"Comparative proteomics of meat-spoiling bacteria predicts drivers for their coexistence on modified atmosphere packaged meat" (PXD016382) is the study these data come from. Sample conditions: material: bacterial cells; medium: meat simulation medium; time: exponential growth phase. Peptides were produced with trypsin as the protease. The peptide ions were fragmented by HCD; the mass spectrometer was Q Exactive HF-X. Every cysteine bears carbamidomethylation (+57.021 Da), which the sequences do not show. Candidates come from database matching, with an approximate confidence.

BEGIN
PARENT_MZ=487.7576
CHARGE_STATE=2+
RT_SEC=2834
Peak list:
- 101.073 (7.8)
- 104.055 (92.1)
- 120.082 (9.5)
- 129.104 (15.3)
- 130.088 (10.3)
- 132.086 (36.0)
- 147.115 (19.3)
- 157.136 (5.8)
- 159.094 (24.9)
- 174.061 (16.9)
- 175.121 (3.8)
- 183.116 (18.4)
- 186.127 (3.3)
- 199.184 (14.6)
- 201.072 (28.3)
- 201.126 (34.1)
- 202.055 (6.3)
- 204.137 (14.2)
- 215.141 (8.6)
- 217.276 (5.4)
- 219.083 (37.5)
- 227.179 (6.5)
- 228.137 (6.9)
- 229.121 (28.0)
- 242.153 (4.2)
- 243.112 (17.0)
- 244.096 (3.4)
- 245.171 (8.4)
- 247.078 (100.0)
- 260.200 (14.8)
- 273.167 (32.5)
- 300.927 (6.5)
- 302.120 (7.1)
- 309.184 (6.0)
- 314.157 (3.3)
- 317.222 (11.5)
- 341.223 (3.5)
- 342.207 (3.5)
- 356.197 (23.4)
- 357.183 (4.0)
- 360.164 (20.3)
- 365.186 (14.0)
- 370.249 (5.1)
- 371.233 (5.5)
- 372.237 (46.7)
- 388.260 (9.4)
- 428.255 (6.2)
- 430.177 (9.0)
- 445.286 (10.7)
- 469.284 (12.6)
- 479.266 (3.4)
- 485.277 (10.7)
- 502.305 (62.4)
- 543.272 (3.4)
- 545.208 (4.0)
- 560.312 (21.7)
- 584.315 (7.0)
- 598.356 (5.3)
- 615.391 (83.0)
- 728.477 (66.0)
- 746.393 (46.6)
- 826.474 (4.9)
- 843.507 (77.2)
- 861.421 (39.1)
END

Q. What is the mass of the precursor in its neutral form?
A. From (m/z − 1.00728) × 2 we get 973.501 Da.

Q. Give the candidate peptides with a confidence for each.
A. LDWDQLGK (99%)

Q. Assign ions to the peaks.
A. y_6 at 746.393; y_7 at 861.421; a_2 at 201.126; b_2 at 229.121; imm(W) at 159.094; y_5 at 560.312; y_1 at 147.115; y_1-H2O at 129.104; y_2 at 204.137; y_6-NH3²⁺ at 365.186; y_3 at 317.222; y_4 at 445.286; y_1-NH3 at 130.088; internal-WDQ at 430.177; imm(Q) at 101.073; y_4-NH3 at 428.255; internal-DWDQ at 545.208; internal-DQL at 357.183; y_2-H2O at 186.127
Probable co-eluting peptide: MDIINQLK (2+, m/z 487.78): b_2 at 247.078; y_2 at 260.200; b_3 at 360.164; y_3 at 388.260; y_4 at 502.305; y_5 at 615.391; y_6 at 728.477; y_7 at 843.507